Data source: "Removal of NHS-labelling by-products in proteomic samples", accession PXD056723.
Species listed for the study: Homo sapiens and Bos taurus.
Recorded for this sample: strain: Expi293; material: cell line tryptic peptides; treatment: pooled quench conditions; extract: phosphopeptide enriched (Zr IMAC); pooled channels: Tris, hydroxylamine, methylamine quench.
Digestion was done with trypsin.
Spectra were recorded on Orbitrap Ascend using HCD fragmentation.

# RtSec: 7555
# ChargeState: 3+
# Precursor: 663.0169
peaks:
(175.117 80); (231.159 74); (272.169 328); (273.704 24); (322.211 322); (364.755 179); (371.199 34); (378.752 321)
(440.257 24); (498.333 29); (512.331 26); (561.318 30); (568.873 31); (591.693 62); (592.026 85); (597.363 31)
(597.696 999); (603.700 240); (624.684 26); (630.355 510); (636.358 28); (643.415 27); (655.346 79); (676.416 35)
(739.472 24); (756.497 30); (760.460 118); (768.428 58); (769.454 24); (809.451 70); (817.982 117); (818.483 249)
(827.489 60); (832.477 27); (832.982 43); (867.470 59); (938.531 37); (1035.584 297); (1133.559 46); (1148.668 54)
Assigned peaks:
175.117 → y1
231.159 → b1(2+)
272.169 → y2
322.211 → b3-H3PO4(2+)
371.199 → b3(2+)
378.752 → b4-H3PO4(2+)
440.257 → y4-H3PO4
512.331 → b7-H3PO4(2+)
561.318 → b7(2+)
568.873 → b8-H3PO4(2+)
630.355 → p-H3PO4(3+)
643.415 → b3-H3PO4
655.346 → y6-H3PO4
676.416 → b10-H3PO4(2+)
756.497 → b4-H3PO4
768.428 → y7-H3PO4
809.451 → b12-H3PO4(2+)
938.531 → y9-H3PO4
1035.584 → y10-H3PO4
1133.559 → y10
1148.668 → y11-H3PO4
Best hit: [+304.2071]-RLS[+79.9663]LPGLLSQVS[+79.9663]PR - 99%
Formula: C75[13C]7H146N22[15N]2O28P2
Calculated mass: 1986.0389 Da
Error: -5.1 ppm
Cleavages seen: 6 of 13
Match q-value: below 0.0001
Residues the ladder does not order: L2-S3, P5-L7, L8-S12